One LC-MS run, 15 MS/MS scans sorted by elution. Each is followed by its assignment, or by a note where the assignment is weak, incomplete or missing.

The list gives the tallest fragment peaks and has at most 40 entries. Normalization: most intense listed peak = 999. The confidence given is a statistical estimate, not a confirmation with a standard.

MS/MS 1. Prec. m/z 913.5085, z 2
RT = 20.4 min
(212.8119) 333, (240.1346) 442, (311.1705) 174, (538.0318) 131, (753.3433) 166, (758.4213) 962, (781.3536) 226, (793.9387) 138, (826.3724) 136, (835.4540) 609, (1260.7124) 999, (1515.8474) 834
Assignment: APAAPSAPVTKPHVAQQR
P(correct): 60%
Could also be: anything else - 40%
Annotation: b(3) = 240.1346; b(4) = 311.1705; y(14)++ = 758.4213; y(15)++ = 793.9387; y(7) = 835.4540; y(11) = 1260.7124; y(14) = 1515.8474

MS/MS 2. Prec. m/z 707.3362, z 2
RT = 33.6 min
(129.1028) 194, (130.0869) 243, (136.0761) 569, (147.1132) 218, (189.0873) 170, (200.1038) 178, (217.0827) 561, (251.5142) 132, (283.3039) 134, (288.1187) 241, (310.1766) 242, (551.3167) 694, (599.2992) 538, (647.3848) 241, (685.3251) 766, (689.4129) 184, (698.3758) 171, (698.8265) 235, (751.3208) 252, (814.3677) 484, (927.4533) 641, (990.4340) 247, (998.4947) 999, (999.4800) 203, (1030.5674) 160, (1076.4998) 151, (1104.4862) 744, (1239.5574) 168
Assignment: TDAQALEPAANYK, carrying a sodium ion in place of a proton (+21.982 Da) at an undetermined site
P(correct): 90%
Could also be: n/a
Annotation: y(1)-H2O = 129.1028; y(1)-NH3 = 130.0869; imm. Y = 136.0761; y(1) = 147.1132; a(2) = 189.0873; internal AQ = 200.1038; b(2) = 217.0827; b(3) = 288.1187; y(2) = 310.1766; y(11)++ = 599.2992; precursor-NH3++ = 698.8265; b(7) = 751.3208; y(7) = 814.3677; y(8) = 927.4533; b(10) = 990.4340; y(9) = 998.4947; a(11) = 1076.4998; b(11) = 1104.4862

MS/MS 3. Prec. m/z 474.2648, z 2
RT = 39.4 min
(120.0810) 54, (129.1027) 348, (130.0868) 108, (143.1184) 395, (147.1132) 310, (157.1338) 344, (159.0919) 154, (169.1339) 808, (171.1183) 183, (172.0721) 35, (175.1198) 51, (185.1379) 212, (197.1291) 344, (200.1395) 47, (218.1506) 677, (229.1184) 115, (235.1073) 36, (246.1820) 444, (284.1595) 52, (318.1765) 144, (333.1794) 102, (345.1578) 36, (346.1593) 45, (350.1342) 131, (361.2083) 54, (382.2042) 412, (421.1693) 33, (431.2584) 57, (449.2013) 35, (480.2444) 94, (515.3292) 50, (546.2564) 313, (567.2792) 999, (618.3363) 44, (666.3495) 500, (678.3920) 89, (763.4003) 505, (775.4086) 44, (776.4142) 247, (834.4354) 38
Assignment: LAPVSFDAK
P(correct): 99%
Could also be: n/a
Annotation: imm. F = 120.0810; y(1)-H2O = 129.1027; y(1)-NH3 = 130.0868; y(1) = 147.1132; a(2) = 157.1338; internal PV-CO = 169.1339; internal PV = 197.1291; y(2)-H2O = 200.1395; y(2) = 218.1506; internal SF = 235.1073; internal PVS = 284.1595; y(3) = 333.1794; internal SFD = 350.1342; y(7)++ = 382.2042; internal VSFD = 449.2013; y(4) = 480.2444; internal PVSFD = 546.2564; y(5) = 567.2792; y(6) = 666.3495; y(7) = 763.4003; y(8) = 834.4354

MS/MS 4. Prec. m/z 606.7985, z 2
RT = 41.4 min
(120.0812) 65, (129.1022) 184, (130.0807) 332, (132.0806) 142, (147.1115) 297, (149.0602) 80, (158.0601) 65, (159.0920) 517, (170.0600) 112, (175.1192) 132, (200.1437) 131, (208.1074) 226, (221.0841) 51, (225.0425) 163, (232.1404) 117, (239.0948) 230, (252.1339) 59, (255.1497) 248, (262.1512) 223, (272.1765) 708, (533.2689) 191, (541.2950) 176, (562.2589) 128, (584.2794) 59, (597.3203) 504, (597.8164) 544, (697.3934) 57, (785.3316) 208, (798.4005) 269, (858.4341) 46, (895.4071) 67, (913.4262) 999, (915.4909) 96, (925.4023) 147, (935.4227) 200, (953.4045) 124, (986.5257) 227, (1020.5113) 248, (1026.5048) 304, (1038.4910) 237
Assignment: WIDAADGTTIK with a sodium ion in place of a proton (+21.982 Da) (unlocalised)
P(correct): 90%
Could also be: n/a
Annotation: y(1)-H2O = 129.1022; y(1) = 147.1115; imm. W = 159.0920; a(2) = 272.1765; y(8) = 798.4005; y(9)-H2O = 895.4071; y(9) = 913.4262; a(9) = 925.4023; b(9) = 953.4045; y(10) = 1026.5048

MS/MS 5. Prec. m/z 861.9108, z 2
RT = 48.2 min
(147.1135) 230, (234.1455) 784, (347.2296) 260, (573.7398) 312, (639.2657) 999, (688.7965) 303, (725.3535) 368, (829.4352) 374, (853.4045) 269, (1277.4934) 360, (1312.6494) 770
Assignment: DASHGDIATNAAMVLSK with a sodium ion in place of a proton (+21.982 Da) (unlocalised)
P(correct): 40%
Could also be: anything else - 60%
Annotation: y(1) = 147.1135; y(2) = 234.1455; y(3) = 347.2296; b(12)++ = 573.7398; b(13)++ = 639.2657; b(14)++ = 688.7965; y(14)++ = 725.3535; precursor-NH3++ = 853.4045; y(13) = 1312.6494

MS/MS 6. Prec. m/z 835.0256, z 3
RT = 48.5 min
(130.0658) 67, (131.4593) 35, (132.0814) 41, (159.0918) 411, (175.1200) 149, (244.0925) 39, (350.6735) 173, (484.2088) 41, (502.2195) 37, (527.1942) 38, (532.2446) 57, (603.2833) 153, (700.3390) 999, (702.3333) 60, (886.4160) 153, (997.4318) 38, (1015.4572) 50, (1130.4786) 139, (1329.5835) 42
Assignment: EDTGVQDNWQAQDEWPAQNDR with an M+1 precursor
P(correct): 90%
Could also be: n/a
Annotation: imm. W = 159.0918; y(1) = 175.1200; internal QD = 244.0925; y(6)++ = 350.6735; b(5)-H2O = 484.2088; b(5) = 502.2195; y(4) = 532.2446; y(5) = 603.2833; y(6) = 700.3390; y(7) = 886.4160; y(8)-H2O = 997.4318; y(8) = 1015.4572; y(9) = 1130.4786; y(11) = 1329.5835

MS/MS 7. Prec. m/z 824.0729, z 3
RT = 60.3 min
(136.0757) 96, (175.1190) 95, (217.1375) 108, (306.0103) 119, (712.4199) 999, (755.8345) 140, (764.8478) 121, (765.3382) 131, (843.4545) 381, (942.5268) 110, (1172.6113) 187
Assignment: MLDLHTTEHGYTEVMPPLMVR
P(correct): 90%
Could also be: n/a
Annotation: imm. Y = 136.0757; y(1) = 175.1190; a(2) = 217.1375; y(6) = 712.4199; b(13)-H2O++ = 755.8345; b(13)++ = 764.8478; y(7) = 843.4545; y(8) = 942.5268; y(10) = 1172.6113

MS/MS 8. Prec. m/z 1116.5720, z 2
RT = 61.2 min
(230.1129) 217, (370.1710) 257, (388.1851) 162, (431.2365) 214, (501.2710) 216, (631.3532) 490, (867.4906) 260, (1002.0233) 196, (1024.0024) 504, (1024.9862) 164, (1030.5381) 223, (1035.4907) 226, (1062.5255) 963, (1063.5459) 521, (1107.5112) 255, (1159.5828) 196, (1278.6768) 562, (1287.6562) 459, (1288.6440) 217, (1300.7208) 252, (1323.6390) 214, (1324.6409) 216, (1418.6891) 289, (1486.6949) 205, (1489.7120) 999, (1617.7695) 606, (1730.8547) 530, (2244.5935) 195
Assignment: TQSALLQAMQEYHVTVAGQR with an M+1 precursor
P(correct): 99%
Could also be: n/a
Annotation: b(2) = 230.1129; b(4)-H2O = 370.1710; b(4) = 388.1851; y(4) = 431.2365; b(5) = 501.2710; y(6) = 631.3532; y(8) = 867.4906; y(9) = 1030.5381; y(10) = 1159.5828; y(11) = 1287.6562; y(12) = 1418.6891; y(13) = 1489.7120; y(14) = 1617.7695; y(15) = 1730.8547

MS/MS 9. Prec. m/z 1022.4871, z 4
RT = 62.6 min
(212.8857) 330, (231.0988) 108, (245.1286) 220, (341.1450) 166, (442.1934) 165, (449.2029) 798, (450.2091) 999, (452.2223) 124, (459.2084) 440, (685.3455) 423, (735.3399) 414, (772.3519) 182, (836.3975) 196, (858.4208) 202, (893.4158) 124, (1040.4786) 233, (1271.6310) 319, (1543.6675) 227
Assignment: GHLHANLDPLGLAEKPNDYNELEPENYGFTPADYNR with an M+3 precursor
P(correct): 45%
Could also be: GHLHANLDPLGLAEKPN[+0.9840]DYNELEPENYGFTPADYNR with an M+2 precursor - 5%; GHLHANLDPLGLAEKPNDYN[+0.9840]ELEPENYGFTPADYNR with an M+2 precursor - 5%; anything else - 45%
Annotation under the best match: internal PEN = 341.1450; y(3) = 452.2223; y(6) = 735.3399; y(13)++ = 772.3519; y(7) = 836.3975; b(8) = 858.4208; y(15)++ = 893.4158; y(9) = 1040.4786; y(13) = 1543.6675

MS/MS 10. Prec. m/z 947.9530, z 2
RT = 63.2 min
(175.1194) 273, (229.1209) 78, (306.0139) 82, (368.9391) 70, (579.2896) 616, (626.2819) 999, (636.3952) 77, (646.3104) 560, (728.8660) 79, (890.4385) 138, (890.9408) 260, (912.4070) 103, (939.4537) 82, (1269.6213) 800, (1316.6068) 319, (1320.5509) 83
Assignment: DIFIDPNPVPADGFAER with a sodium ion in place of a proton (+21.982 Da); the site is not settled
P(correct): 40%
Could also be: anything else - 60%
Annotation: y(1) = 175.1194; b(2) = 229.1209; y(5) = 579.2896; b(5) = 626.2819; y(16)++ = 890.4385; y(16)++ 13C = 890.9408; y(12) = 1269.6213; b(12) = 1316.6068

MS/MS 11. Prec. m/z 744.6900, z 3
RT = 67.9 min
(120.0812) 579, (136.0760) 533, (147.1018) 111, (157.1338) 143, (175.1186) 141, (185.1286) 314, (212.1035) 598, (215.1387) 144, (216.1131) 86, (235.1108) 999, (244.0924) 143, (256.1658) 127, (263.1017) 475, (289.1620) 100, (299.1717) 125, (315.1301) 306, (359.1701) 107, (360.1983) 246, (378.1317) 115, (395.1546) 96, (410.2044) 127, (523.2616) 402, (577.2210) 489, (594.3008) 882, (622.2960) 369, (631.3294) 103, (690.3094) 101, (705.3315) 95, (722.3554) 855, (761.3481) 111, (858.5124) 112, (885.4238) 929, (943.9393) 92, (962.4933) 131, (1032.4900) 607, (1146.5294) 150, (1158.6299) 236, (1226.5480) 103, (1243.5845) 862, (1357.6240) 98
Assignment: DFDQAIALNPNFYQAYANR with an M+1 precursor
P(correct): 98%
Could also be: n/a
Annotation: imm. F = 120.0812; imm. Y = 136.0760; internal AI-CO = 157.1338; y(1) = 175.1186; internal AI = 185.1286; internal NP = 212.1035; a(2) = 235.1108; internal DQ = 244.0924; internal AIA = 256.1658; b(2) = 263.1017; y(2) = 289.1620; internal ALN = 299.1717; internal DQA = 315.1301; internal PNF = 359.1701; y(3) = 360.1983; b(3) = 378.1317; y(4) = 523.2616; b(5) = 577.2210; y(5) = 594.3008; y(10)++ = 622.2960; b(6) = 690.3094; y(6)-NH3 = 705.3315; y(6) = 722.3554; b(7) = 761.3481; y(7) = 885.4238; y(8) = 1032.4900; y(9) = 1146.5294; y(10)-NH3 = 1226.5480; y(10) = 1243.5845; y(11) = 1357.6240

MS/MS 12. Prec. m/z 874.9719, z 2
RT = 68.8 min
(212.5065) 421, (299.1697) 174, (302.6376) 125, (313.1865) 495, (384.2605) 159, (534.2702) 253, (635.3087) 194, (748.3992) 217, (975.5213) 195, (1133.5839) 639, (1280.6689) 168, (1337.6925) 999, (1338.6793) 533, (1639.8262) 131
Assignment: AAIGVGFGTNILTGGSWK
P(correct): 90%
Could also be: n/a
Annotation: b(4) = 313.1865; y(5) = 534.2702; y(6) = 635.3087; y(7) = 748.3992; y(9) = 975.5213; y(11) = 1133.5839; y(12) = 1280.6689; y(13) = 1337.6925

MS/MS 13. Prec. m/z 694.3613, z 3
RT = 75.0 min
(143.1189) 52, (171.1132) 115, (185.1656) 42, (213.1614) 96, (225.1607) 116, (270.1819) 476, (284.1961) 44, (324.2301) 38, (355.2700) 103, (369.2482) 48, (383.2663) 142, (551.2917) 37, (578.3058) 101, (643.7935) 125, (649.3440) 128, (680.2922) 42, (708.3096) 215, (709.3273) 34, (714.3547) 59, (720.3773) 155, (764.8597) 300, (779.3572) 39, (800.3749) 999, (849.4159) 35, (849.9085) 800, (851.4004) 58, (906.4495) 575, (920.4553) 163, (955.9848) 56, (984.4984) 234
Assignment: LGVLVAIETAGDAEAAQAFGR and a sodium ion in place of a proton (+21.982 Da), position not fixed by the fragments
P(correct): 90%
Could also be: n/a
Annotation: a(2) = 143.1189; b(2) = 171.1132; internal VL-CO = 185.1656; internal VL = 213.1614; b(3) = 270.1819; internal LVA = 284.1961; a(4) = 355.2700; internal GVLV = 369.2482; b(4) = 383.2663; y(5) = 578.3058; y(13)++ = 643.7935; y(6) = 649.3440; y(14)++ = 708.3096; y(7) = 720.3773; y(15)++ = 764.8597; y(16)++ = 800.3749; y(8) = 849.4159; y(17)++ = 849.9085; y(18)++ = 906.4495; y(9) = 920.4553; y(19)++ = 955.9848; y(20)++ = 984.4984

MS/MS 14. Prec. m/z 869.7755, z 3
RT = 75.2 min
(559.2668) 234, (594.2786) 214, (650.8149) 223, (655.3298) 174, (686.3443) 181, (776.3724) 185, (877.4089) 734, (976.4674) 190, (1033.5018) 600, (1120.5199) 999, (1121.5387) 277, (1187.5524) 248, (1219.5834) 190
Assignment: LTEDALAM[+15.9949]EAAALAVSGVTNSGGAGASR with an M+1 precursor
P(correct): 60%
Could also be: anything else - 40%
Annotation: y(9) = 776.3724; y(10) = 877.4089; y(11) = 976.4674; y(12) = 1033.5018; y(13) = 1120.5199; y(26)-H2O++ = 1187.5524; y(14) = 1219.5834

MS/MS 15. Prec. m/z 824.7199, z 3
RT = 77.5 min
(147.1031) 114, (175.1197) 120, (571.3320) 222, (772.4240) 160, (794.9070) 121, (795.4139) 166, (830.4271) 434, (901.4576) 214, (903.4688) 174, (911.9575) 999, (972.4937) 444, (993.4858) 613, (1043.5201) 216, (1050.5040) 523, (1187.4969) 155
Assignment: GDAENYYAPALLEAAENSPWLR + a sodium ion in place of a proton (+21.982 Da) (site open)
P(correct): 90%
Could also be: n/a
Annotation: y(1) = 175.1197; y(4) = 571.3320; y(6) = 772.4240; y(14)++ = 794.9070; y(14)++ 13C = 795.4139; y(15)++ = 830.4271; y(7) = 901.4576; y(16)++ = 911.9575; y(8) = 972.4937; y(17)++ = 993.4858; y(9) = 1043.5201; y(18)++ = 1050.5040

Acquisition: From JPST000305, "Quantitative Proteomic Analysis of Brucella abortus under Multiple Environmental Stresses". Sample organism: Brucella abortus. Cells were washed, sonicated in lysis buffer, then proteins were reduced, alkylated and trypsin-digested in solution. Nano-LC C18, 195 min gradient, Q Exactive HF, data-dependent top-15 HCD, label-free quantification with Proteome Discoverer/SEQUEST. Conditions of this sample: strain: 104-M; material: cells. Protease used: trypsin.